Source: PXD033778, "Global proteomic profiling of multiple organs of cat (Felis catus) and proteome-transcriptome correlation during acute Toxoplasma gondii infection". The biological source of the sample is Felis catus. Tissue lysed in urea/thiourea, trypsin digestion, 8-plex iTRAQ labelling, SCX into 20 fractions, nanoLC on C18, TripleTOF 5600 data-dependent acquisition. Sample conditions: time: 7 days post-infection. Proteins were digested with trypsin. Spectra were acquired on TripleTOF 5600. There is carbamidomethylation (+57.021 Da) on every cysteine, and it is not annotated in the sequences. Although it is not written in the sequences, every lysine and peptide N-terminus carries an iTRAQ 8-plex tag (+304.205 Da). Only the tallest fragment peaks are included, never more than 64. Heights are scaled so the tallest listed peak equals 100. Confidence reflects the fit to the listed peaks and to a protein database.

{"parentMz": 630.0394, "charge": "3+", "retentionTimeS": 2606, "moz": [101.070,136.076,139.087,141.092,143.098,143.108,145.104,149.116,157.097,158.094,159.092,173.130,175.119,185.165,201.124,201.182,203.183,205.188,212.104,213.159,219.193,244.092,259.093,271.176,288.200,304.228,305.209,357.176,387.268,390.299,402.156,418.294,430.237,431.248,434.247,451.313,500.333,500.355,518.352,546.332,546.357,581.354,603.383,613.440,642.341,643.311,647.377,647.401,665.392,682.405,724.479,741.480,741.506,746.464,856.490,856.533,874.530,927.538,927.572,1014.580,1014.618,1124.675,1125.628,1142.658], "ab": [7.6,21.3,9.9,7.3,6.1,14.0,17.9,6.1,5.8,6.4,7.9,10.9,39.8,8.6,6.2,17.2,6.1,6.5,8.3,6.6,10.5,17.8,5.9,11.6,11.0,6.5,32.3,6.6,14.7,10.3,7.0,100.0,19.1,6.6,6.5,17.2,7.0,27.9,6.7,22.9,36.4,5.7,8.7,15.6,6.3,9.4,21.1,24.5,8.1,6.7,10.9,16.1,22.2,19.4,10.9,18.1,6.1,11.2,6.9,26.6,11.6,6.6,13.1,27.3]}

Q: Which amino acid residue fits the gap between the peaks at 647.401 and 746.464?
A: The two peaks differ by 99.063; this matches valine (V), residue mass 99.068.

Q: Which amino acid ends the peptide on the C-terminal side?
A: Arginine, i.e. R.

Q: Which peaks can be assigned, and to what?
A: 175.119 is y1 +R, 288.200 is y2 +L, 387.268 is y3 +V, 500.355 is y4 +L, 613.440 is y5 +I, 741.506 is y6 +Q, 856.533 is y7 +D, 927.572 is y8 +A, 1014.580 is y9 +S, 1142.658 is y10 +Q, 418.294 is b1 +L, 546.357 is b2 +Q, 647.401 is b3 +T, 746.464 is b4 +V, 874.530 is b5 +Q, 158.094 is y1-17, 271.176 is y2-17, 724.479 is y6-17, 1125.628 is y10-17, 390.299 is a1, 518.352 is a2, 173.130 is internal-TV-28, 185.165 is internal-LV-28, 201.124 is internal-TV, 213.159 is internal-LV, 244.092 is internal-DQ, 357.176 is internal-DQI, 101.070 is immonium Q

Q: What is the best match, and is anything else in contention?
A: LQTVQSADQILVLR (0.99)

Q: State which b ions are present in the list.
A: b1, b2, b3, b4 and b5.

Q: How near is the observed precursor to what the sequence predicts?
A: The deviation from the calculated m/z of 630.0438 is -7.0 ppm.